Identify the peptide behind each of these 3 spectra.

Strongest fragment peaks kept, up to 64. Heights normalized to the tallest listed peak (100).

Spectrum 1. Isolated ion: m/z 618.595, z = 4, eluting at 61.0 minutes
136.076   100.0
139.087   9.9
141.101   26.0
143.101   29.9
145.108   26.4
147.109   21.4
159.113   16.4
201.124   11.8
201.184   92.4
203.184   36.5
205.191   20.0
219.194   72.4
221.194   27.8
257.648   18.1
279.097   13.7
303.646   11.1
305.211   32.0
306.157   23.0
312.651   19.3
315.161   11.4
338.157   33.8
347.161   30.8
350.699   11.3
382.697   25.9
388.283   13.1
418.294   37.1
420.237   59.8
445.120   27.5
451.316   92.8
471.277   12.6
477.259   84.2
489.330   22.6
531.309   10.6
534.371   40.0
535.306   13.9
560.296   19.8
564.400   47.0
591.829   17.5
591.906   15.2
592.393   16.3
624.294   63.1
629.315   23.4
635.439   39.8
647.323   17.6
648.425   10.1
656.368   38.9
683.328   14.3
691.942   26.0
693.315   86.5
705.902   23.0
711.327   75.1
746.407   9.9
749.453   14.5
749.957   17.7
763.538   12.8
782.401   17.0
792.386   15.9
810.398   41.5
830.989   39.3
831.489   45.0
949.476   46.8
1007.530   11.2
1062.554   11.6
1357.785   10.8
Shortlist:
- (+304.21)-DGM(+15.99)SVYDSLDK(+304.21)ALK(+304.21) at M+1 [almost certain]
Calculated mass: 2469.3553 Da; From protein: Serine/threonine-protein kinase A-Raf (Araf, P14056); Precursor neutral mass: 2470.351 Da (M+1 peak)
Labelled peaks: 451.316 y1, 564.400 y2, 635.439 y3, 534.371 y4++, 648.425 y6++, 691.942 y7++, 749.453 y8++, 830.989 y9++, 420.237 b1, 477.259 b2, 624.294 b3, 711.327 b4, 810.398 b5, 560.296 b3-CH4SO, 647.323 b4-CH4SO, 693.315 b4-H2O, 792.386 b5-H2O, 683.328 a4, 782.401 a5, 201.124 internal SL, 279.097 internal YD, 136.076 immonium Y, 305.211 tag ion, 749.957 y8++ M+1, 831.489 y9++ M+1

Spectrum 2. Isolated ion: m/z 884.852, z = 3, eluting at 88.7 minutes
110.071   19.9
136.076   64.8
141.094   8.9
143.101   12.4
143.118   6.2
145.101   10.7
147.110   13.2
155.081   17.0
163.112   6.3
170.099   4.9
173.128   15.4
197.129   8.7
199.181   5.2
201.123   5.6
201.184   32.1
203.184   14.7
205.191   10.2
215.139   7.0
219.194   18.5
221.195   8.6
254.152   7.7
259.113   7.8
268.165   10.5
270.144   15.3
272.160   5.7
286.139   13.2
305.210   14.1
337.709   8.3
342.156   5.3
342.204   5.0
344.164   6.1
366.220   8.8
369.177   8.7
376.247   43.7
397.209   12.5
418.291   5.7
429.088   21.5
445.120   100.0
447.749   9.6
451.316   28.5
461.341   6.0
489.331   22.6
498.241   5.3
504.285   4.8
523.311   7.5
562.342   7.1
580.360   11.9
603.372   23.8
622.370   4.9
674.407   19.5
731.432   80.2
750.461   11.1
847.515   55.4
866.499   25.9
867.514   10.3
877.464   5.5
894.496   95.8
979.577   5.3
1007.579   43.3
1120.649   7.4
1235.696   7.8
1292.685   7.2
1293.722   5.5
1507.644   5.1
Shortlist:
- (+304.21)-ALNAGYILN(+0.98)GLTVSIPGLEK(+304.21) [highly likely]
Calculated mass: 2651.5359 Da; From protein: Coatomer subunit gamma-1 (Copg1, Q4AEF8); Precursor neutral mass: 2651.534 Da
Labelled peaks: 451.316 y1, 580.360 y2, 750.461 y4, 847.515 y5, 376.247 b1, 489.331 b2, 603.372 b3, 674.407 b4, 731.432 b5, 894.496 b6, 1007.579 b7, 1120.649 b8, 1235.696 b9, 562.342 y2-H2O, 877.464 b6-NH3, 461.341 a2, 866.499 a6, 979.577 a7, 155.081 internal PG, 173.128 internal TV-CO, 197.129 internal LT-H2O, 201.123 internal TV, 215.139 internal LT, 254.152 internal GLT-H2O, 268.165 internal IPG, 272.160 internal GLT, 286.139 internal LN(+0.98)G, 342.204 internal ILN(+0.98), 397.209 internal PGLE, 136.076 immonium Y, 305.210 tag ion, 867.514 a6 M+1

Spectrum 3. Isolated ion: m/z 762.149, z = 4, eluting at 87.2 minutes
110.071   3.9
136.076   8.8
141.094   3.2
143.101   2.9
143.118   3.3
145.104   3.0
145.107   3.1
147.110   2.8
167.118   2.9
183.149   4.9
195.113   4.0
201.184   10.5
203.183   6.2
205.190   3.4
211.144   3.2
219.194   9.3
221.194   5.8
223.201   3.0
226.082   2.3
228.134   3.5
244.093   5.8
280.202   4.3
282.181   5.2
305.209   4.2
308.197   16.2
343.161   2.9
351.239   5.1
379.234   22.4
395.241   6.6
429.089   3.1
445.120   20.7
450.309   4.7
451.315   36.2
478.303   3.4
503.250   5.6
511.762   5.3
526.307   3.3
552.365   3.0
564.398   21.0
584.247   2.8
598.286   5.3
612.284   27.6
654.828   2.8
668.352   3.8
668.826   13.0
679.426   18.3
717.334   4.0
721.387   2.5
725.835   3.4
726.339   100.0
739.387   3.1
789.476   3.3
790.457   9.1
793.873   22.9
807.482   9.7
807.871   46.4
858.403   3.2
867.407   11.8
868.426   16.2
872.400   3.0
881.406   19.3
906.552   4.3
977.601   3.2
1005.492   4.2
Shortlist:
- (+304.21)-FSEAEHW(+31.99)LDYFPPLAVQDLK(+304.21) [highly likely]
Calculated mass: 3044.5745 Da; Precursor neutral mass: 3044.567 Da
Labelled peaks: 451.315 y1, 564.398 y2, 679.426 y3, 807.482 y4, 906.552 y5, 977.601 y6, 668.352 b3, 739.387 b4, 868.426 b5, 1005.492 b6, 503.250 b6++, 612.284 b7++, 668.826 b8++, 726.339 b9++, 807.871 b10++, 881.406 b11++, 789.476 y4-H2O, 790.457 y4-NH3, 395.241 y4-H2O++, 721.387 b4-H2O, 717.334 b9-H2O++, 872.400 b11-H2O++, 167.118 internal PP-CO, 183.149 internal PL-CO, 195.113 internal PP, 211.144 internal PL, 228.134 internal VQ, 244.093 internal QD, 282.181 internal PLA, 308.197 internal PPL, 343.161 internal VQD, 379.234 internal PPLA, 478.303 internal PPLAV, 584.247 internal HW(+31.99)LD, 110.071 immonium H, 136.076 immonium Y, 305.209 tag ion

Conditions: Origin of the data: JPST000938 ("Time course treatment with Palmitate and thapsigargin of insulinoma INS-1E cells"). The sample was taken from Rattus rattus. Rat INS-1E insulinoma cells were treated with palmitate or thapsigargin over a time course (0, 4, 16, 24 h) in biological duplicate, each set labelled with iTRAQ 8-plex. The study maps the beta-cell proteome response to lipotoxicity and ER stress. Protein digestion was performed with trypsin. Instrument: LTQ Orbitrap Velos (fragmentation by HCD).